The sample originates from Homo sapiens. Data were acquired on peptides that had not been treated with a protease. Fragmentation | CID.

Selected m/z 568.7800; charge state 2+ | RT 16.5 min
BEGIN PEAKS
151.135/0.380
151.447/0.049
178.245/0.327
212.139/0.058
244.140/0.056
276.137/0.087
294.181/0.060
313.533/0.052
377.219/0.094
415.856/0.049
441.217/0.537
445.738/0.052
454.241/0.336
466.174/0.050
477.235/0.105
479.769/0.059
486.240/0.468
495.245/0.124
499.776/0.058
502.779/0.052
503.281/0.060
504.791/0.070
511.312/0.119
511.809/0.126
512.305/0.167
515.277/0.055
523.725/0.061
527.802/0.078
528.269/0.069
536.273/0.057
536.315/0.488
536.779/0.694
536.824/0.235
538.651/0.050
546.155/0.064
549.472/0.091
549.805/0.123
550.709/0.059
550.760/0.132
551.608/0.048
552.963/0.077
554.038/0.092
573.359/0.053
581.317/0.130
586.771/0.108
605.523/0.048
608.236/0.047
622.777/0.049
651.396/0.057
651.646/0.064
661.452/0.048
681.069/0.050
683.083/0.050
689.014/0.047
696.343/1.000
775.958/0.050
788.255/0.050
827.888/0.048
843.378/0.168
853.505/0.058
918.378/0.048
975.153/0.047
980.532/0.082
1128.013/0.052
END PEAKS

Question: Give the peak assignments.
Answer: 294.181 (y2), 441.217 (y3), 244.140 (b2), 581.317 (b5), 696.343 (b6), 843.378 (b7), 486.240 (b8++), 377.219 (y3-CH4SO), 477.235 (b8-H2O++), 536.779 (prec-CH4SO++)

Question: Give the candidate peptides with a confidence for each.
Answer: SRHSLDM(+15.99)KF
ID confidence: 99%